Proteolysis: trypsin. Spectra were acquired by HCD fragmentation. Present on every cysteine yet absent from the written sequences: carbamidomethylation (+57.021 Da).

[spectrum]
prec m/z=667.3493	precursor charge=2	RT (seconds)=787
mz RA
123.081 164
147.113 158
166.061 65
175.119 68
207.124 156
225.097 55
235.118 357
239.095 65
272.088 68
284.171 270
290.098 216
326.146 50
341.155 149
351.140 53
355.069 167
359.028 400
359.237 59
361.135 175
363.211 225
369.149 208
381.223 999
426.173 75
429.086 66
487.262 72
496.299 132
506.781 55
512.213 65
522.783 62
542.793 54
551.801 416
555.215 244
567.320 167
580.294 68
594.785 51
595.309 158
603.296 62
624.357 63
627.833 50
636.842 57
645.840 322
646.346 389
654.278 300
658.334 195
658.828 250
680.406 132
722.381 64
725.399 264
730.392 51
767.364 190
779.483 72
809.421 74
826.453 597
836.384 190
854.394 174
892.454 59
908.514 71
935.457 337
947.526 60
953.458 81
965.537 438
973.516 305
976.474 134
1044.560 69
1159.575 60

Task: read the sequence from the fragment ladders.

The precursor's neutral mass is 1332.684 Da, given m/z 667.3493 and charge 2+.

The y ladder begins at 19.018 (water plus a proton) and is read from the C-terminus:
y1 147.113: +128.095 = K
y2 284.171: +137.058 = H
y3 381.223: +97.052 = P
y? 567.320: +186.097 = possibly W, or S + V (order not shown)
y? 680.406: +113.086 = L/I
y? 779.483: +99.077 = V
y? 908.514: +129.031 = E
y? 965.537: +57.023 = G
From the end of the y ladder to the whole peptide (MH+): 368.15 = a gap that this step does not resolve

Here is the b series, read from the N-terminus and starting from a proton (1.007):
b? 369.149: +368.142 = a gap that this step does not resolve
b? 426.173: +57.024 = G
b? 555.215: +129.042 = E
b? 654.278: +99.063 = V
b? 767.364: +113.086 = L/I
b? 854.394: +87.030 = S
b? 953.458: +99.064 = V
From the end of the b ladder to the whole peptide (MH+, less water): 362.22 = a gap that this step does not resolve

These steps get as far as [gap 368.142]GEVLSVPHK, leaving the gaps open. I and L are not distinguished.

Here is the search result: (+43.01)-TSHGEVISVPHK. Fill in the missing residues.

368.142 = (+43.01)-TSH (calculated 368.144)
Peptide mass: 1332.679 Da (calculated).

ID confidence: 0.99
Peak assignments:
mz,ion
147.11,y1+
207.12,internal PH-CO
225.10,internal SH
235.12,internal PH
284.17,y2+
341.16,a3+
351.14,b3-H2O+
363.21,y3-H2O+
369.15,b3+
381.22,y3+
426.17,b4+
542.79,y10-H2O++
551.80,y10++
555.22,b5+
567.32,y5+
595.31,y11++
654.28,b6+
658.33,parent-H2O++
658.83,parent-NH3++
680.41,y6+
767.36,b7+
779.48,y7+
836.38,b8-H2O+
854.39,b8+
908.51,y8+
935.46,b9-H2O+
947.53,y9-H2O+
953.46,b9+
965.54,y9+
Probable co-eluting peptide: SSDAFTTQHALR (2+), giving y1+ 175.12, b3+ 290.10, y3+ 359.24, b4+ 361.14, y4+ 496.30, y5+ 624.36, y6+ 725.40, y7+ 826.45, y8+ 973.52, y9+ 1044.56, y10+ 1159.58